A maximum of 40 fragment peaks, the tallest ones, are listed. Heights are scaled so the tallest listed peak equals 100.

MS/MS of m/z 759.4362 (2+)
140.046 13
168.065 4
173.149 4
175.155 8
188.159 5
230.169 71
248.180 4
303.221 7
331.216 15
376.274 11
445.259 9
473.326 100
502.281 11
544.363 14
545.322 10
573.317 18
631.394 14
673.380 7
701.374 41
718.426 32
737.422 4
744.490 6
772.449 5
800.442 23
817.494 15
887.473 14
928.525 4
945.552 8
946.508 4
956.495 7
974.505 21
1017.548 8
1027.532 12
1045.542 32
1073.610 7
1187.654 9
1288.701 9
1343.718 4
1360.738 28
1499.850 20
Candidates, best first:
* [TMT6plex]-TNGAQVSSAPK[TMT6plex] (0.99)
Molecular formula: C59[13C]8H114N16[15N]2O21
Calculated mass: 1516.8615 Da
Mass error: -2.4 ppm
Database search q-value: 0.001
Protein: glutamyl aminopeptidase (NEMVEDRAFT_v1g207110, A7S5H5)
Location: 5-15
Observed mass: 1516.858 Da
Cleavage: one end was not made by the enzyme
Explained peaks:
140.046 13 ?
168.065 4 ?
173.149 4 ?
175.155 8 ?
188.159 5 ?
230.169 71 intact tag
248.180 4 ?
303.221 7 a1
331.216 15 b1
376.274 11 y1
445.259 9 b2
473.326 100 y2
502.281 11 b3
544.363 14 y3
545.322 10 a4
573.317 18 b4
631.394 14 y4
673.380 7 a5
701.374 41 b5
718.426 32 y5
737.422 4 ?
744.490 6 ?
772.449 5 a6
800.442 23 b6
817.494 15 y6
887.473 14 b7
928.525 4 y7-NH3
945.552 8 y7
946.508 4 a8
956.495 7 b8-H2O
974.505 21 b8
1017.548 8 a9
1027.532 12 b9-H2O
1045.542 32 b9
1073.610 7 y9
1187.654 9 y10
1288.701 9 ?
1343.718 4 ?
1360.738 28 ?
1499.850 20 ?

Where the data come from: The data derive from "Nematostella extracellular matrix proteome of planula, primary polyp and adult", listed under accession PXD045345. The biological source of the sample is Nematostella vectensis. The sample: material: decellularized mesoglea (extracellular matrix). Proteins were digested with trypsin. Acquired on Q Exactive.